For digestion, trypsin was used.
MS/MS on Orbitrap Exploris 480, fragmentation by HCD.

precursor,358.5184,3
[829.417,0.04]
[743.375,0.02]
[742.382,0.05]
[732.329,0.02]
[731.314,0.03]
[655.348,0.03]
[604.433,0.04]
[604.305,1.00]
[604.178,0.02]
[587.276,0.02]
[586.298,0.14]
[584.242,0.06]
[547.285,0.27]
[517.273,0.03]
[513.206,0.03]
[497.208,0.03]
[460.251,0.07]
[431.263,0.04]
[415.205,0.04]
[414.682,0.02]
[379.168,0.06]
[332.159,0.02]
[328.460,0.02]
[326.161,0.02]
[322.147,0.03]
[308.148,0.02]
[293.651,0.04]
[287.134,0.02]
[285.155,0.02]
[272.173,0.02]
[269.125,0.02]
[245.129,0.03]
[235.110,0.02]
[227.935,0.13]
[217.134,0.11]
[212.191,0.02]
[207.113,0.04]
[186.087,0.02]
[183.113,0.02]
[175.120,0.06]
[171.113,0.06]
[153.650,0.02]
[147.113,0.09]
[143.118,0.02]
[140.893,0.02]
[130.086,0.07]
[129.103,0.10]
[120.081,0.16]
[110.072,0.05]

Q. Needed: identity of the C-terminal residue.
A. Lysine [K].

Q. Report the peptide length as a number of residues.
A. Residues: 10.

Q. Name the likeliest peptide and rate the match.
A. PFSSSHNAVK
Conf.: 99%

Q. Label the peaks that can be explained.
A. 147.113 [y1]; 431.263 [y4]; 655.348 [y6]; 742.382 [y7]; 829.417 [y8]; 415.205 [y8++]; 245.129 [b2]; 332.159 [b3]; 322.147 [b6++]; 379.168 [b7++]; 414.682 [b8++]; 129.103 [y1-H2O]; 130.086 [y1-NH3]; 217.134 [a2]; 285.155 [internal NAV]; 110.072 [imm. H]; 120.081 [imm. F]

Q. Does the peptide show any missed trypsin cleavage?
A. No missed sites.

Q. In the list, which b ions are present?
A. b2, b3, b6, b7 and b8.

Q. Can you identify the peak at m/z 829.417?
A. m/z 829.417 represents y8, namely the last 8 residues (SSSHNAVK), charge 1+.

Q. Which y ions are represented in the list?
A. y1, y4, y6, y7 and y8.